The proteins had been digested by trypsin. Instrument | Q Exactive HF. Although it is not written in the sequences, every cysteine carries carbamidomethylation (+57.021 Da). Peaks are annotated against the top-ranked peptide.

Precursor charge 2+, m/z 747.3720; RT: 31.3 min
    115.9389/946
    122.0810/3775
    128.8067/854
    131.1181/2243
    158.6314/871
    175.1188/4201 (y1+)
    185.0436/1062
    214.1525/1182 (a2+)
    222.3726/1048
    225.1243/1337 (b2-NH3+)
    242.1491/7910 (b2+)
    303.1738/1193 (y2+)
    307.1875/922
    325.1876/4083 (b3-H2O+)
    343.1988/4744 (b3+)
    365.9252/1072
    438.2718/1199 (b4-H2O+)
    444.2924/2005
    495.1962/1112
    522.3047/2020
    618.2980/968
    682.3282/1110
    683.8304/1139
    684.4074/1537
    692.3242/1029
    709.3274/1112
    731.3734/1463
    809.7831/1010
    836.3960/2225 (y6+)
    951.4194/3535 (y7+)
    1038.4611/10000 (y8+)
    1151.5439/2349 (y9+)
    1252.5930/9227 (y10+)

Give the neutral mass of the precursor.
The value is 1492.729 Da, the product of (m/z − 1.00728) and 2.

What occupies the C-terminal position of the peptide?
Residue: arginine (R).

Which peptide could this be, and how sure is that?
LQTLSDQNYQQR
Est. probability: 99%

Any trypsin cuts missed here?
The peptide contains none.

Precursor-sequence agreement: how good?
The theoretical value, m/z 747.3708, yields a relative error of +1.6 ppm.